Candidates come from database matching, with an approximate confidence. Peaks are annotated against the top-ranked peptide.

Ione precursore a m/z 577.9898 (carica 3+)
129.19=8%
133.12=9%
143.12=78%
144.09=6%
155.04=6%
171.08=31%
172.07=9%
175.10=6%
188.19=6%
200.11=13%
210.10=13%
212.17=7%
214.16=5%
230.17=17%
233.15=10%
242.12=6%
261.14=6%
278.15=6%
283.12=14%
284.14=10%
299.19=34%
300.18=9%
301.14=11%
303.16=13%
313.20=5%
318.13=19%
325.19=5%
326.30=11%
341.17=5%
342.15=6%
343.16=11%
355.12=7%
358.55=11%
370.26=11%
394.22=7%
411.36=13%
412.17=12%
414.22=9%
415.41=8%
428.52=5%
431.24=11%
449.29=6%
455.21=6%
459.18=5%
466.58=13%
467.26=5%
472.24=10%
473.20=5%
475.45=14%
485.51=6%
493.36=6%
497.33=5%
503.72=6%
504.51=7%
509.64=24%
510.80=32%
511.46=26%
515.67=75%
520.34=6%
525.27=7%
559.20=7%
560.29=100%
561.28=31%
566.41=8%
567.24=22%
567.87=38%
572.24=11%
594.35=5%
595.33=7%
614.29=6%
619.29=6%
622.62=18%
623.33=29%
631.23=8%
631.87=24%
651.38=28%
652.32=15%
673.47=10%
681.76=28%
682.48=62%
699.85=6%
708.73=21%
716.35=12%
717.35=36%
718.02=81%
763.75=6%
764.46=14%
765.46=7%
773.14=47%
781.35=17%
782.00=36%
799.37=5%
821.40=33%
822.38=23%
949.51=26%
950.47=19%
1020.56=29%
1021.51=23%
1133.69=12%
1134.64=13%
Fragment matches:
175.10  y1 +R
303.16  y3 +GA
431.24  y4 +K
594.35  y5 +Y
651.38  y6 +G
326.30  y6(2+)
764.46  y7 +L
821.40  y8 +G
411.36  y8(2+)
949.51  y9 +Q
475.45  y9(2+)
1020.56  y10 +A
510.80  y10(2+)
1133.69  y11 +L
567.24  y11(2+)
631.23  y12(2+) +Q
681.76  y13(2+) +T
717.35  y14(2+) +A
781.35  y15(2+) +Q
171.08  b2 +GL
299.19  b3 +Q
370.26  b4 +A
414.22  y4-NH3
143.12  a2
572.24  parent-H2O(3+)
652.32  y6 iso1
822.38  y8 iso1
950.47  y9 iso1
1021.51  y10 iso1
Best candidate: GLQATQLAQGLGYKGAR
Probability: 0.99
Modified residues: none
Error: +2.8 ppm
Observed mass: 1730.948 Da
Stretches of unproven order: G1-L2, G15-A16

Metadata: Taxonomy: Sus scrofa domesticus. The sample: strain: Duroc; material: seminal plasma extracellular vesicles; method: nano-LC C18, Orbitrap Fusion Lumos, positive mode, data-dependent acquisition. Digestion protease: trypsin. The technique used to fragment the peptides was HCD. Fragment masses are of low resolution, good to about 0.5 m/z.